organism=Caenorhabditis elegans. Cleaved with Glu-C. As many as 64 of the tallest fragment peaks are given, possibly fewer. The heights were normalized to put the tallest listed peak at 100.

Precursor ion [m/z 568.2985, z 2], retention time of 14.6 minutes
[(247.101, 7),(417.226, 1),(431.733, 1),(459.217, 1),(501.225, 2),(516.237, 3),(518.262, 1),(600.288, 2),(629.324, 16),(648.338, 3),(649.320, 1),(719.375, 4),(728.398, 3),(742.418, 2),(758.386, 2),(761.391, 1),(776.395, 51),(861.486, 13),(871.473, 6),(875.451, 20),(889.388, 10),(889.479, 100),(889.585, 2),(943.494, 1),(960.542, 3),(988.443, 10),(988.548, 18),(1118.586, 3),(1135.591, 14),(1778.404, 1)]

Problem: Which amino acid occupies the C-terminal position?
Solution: Glutamate, symbol E.

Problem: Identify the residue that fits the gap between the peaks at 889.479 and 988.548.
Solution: Delta = 99.069; match: valine (V) (residue mass 99.068).

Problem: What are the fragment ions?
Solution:
  875.451 y9
  648.338 b6
  719.375 b7
  776.395 b8
  889.479 b9
  988.548 b10
  758.386 b8-H2O
  871.473 b9-H2O
  861.486 a9

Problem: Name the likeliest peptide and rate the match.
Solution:
* FLKSGDAGIVE (high)

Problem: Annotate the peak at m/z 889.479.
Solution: It is b9 at m/z 889.479: the first 9 residues (FLKSGDAGI), charge 1+.

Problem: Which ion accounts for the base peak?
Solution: m/z 889.479 represents b9, namely the first 9 residues (FLKSGDAGI), charge 1+.